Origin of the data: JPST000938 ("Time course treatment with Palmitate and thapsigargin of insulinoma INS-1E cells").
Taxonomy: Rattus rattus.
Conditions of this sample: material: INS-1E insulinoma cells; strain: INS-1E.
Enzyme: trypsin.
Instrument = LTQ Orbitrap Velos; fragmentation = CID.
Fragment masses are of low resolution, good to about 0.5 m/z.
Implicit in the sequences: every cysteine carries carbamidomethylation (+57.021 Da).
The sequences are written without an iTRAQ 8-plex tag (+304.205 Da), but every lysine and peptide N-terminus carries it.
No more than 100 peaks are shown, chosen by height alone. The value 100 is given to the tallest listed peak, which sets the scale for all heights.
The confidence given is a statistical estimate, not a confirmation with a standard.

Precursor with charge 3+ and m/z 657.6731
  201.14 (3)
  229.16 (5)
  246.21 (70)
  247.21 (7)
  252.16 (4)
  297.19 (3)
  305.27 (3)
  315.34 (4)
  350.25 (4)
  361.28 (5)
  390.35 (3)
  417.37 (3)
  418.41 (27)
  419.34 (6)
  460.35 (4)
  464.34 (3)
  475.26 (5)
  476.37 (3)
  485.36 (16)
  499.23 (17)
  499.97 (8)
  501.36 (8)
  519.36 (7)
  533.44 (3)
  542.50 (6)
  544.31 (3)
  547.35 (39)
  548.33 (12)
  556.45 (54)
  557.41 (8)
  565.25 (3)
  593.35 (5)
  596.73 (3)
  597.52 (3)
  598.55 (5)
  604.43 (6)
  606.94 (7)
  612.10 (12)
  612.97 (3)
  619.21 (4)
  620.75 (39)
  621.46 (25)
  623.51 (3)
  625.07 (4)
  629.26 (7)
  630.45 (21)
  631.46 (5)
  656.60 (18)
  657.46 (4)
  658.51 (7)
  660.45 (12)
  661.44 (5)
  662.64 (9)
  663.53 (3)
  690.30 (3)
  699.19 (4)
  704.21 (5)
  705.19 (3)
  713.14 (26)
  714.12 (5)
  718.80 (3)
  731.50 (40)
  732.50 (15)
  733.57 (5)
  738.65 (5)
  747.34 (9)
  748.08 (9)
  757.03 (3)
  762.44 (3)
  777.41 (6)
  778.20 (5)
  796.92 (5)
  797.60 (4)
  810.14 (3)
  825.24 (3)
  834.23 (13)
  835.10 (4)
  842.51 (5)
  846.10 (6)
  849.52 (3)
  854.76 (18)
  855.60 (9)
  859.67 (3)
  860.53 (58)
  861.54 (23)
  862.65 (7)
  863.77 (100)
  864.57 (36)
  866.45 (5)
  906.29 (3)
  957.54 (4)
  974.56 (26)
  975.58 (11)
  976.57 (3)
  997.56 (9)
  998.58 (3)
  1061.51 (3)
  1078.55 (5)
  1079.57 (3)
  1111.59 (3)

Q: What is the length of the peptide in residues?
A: Length: 15 residues.

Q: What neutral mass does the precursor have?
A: A neutral mass of 1969.997 Da follows from (m/z − 1.00728) × 3.

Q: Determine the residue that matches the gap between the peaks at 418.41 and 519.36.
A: The spacing of 100.95 matches threonine (T), whose residue mass is 101.05.

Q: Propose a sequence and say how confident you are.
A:
* LTEPDHNEALSVDAR (prob. 0.99)

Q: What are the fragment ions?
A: 229.16: y2-NH3, 246.21: y2, 361.28: y3, 390.35: a1, 418.41: b1, 419.34: b1 M+1, 460.35: y4, 485.36: y13+++, 499.23: b6++, 501.36: b2-H2O, 519.36: b2, 547.35: y5, 548.33: y5 M+1, 556.45: y10++ or b7++, 612.10: b8-H2O++, 620.75: b8++, 630.45: b3-H2O, 631.46: b3-H2O M+1, 660.45: y6, 661.44: y6 M+1, 662.64: y12++, 713.14: b10++, 731.50: y7, 732.50: y7 M+1, 777.41: y14++, 854.76: b13-H2O++, 860.53: y8 or b5, 863.77: b13++, 974.56: y9, 975.58: y9 M+1, 997.56: b6, 998.58: b6 M+1

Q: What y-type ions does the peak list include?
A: y2, y3, y4, y5, y6, y7, y9, y12, y13 and y14.

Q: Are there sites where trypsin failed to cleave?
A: It has none.

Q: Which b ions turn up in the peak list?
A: b1, b2, b6, b8, b10 and b13.

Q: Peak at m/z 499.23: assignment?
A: That peak, m/z 499.23, is b6++: the first 6 residues (LTEPDH), charge 2+.